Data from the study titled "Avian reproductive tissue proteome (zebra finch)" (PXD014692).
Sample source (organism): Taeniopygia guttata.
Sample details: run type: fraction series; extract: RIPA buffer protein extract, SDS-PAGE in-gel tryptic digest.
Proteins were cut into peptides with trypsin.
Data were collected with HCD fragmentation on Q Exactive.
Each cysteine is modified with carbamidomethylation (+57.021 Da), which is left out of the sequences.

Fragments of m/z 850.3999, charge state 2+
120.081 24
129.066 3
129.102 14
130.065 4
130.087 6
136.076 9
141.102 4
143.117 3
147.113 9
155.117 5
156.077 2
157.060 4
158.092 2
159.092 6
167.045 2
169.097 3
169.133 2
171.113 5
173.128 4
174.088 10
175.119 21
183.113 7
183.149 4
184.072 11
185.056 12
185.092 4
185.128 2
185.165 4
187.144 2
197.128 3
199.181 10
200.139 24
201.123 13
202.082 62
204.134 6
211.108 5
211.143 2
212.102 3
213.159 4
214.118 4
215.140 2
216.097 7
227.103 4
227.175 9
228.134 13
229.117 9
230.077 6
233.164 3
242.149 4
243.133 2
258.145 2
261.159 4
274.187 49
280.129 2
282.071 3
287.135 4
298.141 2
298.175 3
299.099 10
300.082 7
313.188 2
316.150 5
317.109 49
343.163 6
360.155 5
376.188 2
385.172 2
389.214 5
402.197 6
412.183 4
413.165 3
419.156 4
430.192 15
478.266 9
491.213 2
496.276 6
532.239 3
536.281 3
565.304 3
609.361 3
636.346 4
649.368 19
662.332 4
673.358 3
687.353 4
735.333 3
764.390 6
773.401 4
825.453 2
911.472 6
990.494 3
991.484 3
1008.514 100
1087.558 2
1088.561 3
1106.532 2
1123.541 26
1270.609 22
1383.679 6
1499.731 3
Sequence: NSDLFDPFDLFDVR - confident
Modified residues: none; Molecular formula: C78H110N18O25; Precursor mass error: -2.2 ppm; Intensity explained: 63%; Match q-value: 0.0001; Source protein: Vav guanine nucleotide exchange factor 2 (VAV2, A0A674H0R5); Residues: 90-103; Observed mass: 1698.785 Da
Explained peaks: 175.12 (y1) | 274.19 (y2) | 389.21 (y3) | 536.28 (y4) | 649.37 (y5) | 764.39 (y6) | 1008.51 (y8) | 1123.54 (y9) | 1270.61 (y10) | 202.08 (b2) | 317.11 (b3) | 430.19 (b4) | 158.09 (y1-NH3) | 991.48 (y8-NH3) | 184.07 (b2-H2O) | 185.06 (b2-NH3) | 299.10 (b3-H2O) | 300.08 (b3-NH3) | 412.18 (b4-H2O) | 413.17 (b4-NH3) | 174.09 (a2) | 402.20 (a4) | 201.12 (internal-DL-CO) | 229.12 (internal-DL) | 233.16 (internal-LF-CO) | 261.16 (internal-LF) | 298.14 (internal-SDL-H2O) | 316.15 (internal-SDL) | 360.16 (internal-FDP) | 376.19 (internal-DLF) | 491.21 (internal-DLFD) | 735.33 (internal-PFDLFD) | 120.08 (Imm-F)